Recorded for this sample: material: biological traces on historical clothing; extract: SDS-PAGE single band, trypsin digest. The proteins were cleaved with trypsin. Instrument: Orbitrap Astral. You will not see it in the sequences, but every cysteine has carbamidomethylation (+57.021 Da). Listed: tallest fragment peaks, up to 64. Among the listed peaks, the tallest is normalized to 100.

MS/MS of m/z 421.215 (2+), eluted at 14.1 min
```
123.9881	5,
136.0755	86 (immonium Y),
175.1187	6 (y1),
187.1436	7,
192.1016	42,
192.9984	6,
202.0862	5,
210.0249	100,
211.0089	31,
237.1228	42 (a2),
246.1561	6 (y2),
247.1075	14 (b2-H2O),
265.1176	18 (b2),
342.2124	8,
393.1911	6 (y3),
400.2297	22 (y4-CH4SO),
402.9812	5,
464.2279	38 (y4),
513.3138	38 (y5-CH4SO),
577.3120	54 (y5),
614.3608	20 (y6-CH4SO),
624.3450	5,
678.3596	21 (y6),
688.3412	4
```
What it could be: {"YTIAM[Oxidation]AR": "70%", "YTLAM[Oxidation]AR": "25%"}